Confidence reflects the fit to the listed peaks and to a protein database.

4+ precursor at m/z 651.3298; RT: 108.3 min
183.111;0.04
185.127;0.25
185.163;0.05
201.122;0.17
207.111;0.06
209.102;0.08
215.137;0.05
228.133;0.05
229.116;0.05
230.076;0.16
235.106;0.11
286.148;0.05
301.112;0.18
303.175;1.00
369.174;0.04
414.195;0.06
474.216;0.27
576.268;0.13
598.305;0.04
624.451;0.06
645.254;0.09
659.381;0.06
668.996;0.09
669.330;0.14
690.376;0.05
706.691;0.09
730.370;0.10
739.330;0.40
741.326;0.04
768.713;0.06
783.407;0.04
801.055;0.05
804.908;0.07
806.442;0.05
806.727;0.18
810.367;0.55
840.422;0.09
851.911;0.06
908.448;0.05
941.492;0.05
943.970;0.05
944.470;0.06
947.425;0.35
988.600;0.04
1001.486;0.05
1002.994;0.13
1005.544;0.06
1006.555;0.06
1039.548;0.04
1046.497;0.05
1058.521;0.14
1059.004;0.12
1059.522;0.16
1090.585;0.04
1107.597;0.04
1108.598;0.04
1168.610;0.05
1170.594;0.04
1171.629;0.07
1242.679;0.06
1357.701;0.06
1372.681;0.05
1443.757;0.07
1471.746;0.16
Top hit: ALNDALGIERGLMTTVHAYTGDQR
How sure: highly likely, 90%
Mods: none; Elemental formula: C110H180N34O37S; Calculated mass: 2601.2969 Da; Explained intensity: 66%; Bond coverage: 11 of 23; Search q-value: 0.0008; Order not fixed by the main ion series: A1-L2, G7-T15, T20-D22, Q23-R24
Assignments: 303.175: y2, 810.367: y7, 739.330: y6, 947.425: y8, 474.216: y8^2+, 185.127: b2, 301.112: internal NDA, 806.727: y22^3+, 201.122: internal TV, 230.076: internal ND, 669.330: y18^3+ iso1, 576.268: y5, 1002.994: y18^2+, 235.106: internal AY, 730.370: y20^3+, 668.996: y18^3+, 706.691: y19^3+, 209.102: internal HA, 768.713: y21^3+, 207.111: internal AY-CO, 414.195: b4, 228.133: internal LN, 1046.497: y9, 286.148: y2-NH3, 183.111: internal TV-H2O

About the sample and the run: Sample details: organism: Homo sapiens; material: dental calculus (archaeological). The sample was digested using trypsin. Instrument: Q Exactive Plus (fragmentation by HCD).